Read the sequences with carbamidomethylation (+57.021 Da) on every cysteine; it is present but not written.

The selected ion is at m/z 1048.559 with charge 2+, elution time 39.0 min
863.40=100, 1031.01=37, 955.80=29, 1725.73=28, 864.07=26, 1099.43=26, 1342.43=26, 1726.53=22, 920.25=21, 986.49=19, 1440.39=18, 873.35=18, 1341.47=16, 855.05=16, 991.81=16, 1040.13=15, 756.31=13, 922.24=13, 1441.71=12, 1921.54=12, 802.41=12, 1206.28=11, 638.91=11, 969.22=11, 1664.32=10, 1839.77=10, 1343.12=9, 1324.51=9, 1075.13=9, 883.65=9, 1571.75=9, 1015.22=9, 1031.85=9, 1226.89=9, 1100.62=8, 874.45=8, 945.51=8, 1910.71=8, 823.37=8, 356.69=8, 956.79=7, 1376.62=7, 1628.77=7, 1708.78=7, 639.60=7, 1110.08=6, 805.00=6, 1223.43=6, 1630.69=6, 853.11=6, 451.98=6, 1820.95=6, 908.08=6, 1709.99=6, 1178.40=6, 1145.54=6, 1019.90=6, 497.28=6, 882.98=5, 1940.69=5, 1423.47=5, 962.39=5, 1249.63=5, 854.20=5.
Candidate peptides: {"GQANPGMVNQLLAQELEKR": "99%"}
Elemental formula: C88H150N28O29S; Theoretical neutral mass: 2095.0844 Da; Backbone bonds with an ion: 12 of 18; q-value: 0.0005; Source protein: Aspartyl/glutamyl-tRNA(Asn/Gln) amidotransferase subunit B (gatB, A0A2T5IMB8); Taxon: Trichococcus patagoniensis; Order taken from the database: N9-Q10, Q14-R19
Fragment annotation: b7-NH3 638.91; y6 802.41; y15++ 863.40; y7 873.35; y7 isotope 874.45; y16++ 920.25; y17++ 955.80; y8-NH3 or a10 969.22; y8 986.49; y18++ 1019.90; y9 1099.43; y9 isotope 1100.62; b12-NH3 1206.28; b12 1223.43; y11-NH3 1324.51; y11 1341.47; y12-NH3 1423.47; y12 1440.39; y13 1571.75; y14 1628.77; y15-NH3 1708.78; y15 1725.73; y16 1839.77; y17 1910.71

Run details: The origin of the sample is Trichococcus patagoniensis. Experimental condition: strain: DSM 18806T; material: cells; treatment: growth at 30 °C; extract: French press lysate, in-gel tryptic digest; fraction: gel slice b. The peptides result from digestion with trypsin. The instrument in this experiment was LTQ Orbitrap; ions were fragmented by CID. Fragments were measured at unit resolution, so match them within 0.5 m/z.